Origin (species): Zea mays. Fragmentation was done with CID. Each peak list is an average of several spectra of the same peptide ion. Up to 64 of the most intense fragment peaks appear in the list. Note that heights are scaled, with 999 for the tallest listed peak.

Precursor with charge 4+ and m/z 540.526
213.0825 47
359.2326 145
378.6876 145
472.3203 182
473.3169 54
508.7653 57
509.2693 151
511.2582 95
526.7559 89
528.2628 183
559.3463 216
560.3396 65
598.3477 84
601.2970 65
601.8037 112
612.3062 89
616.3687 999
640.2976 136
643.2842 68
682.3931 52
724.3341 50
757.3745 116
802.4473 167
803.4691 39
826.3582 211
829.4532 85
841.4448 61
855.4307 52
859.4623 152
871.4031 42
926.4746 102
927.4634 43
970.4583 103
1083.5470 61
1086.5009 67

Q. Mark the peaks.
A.
- 359.2326: y3
- 472.3203: y4
- 559.3463: y5
- 616.3687: y6
- 802.4473: y7
- 859.4623: y8
- 643.2842: b6
- 855.4307: b8
- 970.4583: b9
- 1083.5470: b10
- 598.3477: y6-18
- 841.4448: y8-18
- 724.3341: b7-18
- 213.0825: DP internal
- 528.2628: PGHHV internal
- 473.3169: y4+i

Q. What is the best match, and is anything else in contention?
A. VDPGHHVLDIGC[Carbamidomethyl]GWGSLAIR [almost certain]

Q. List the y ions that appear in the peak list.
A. y3, y4, y5, y6, y7 and y8.

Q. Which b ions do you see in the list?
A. b6, b8, b9 and b10.

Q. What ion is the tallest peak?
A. The m/z 616.3687 peak is y6, meaning the last 6 residues (GSLAIR), charge 1+.

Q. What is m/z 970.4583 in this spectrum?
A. Ion: b9. m/z: 970.4583. Corresponds to the first 9 residues (VDPGHHVLD), charge 1+.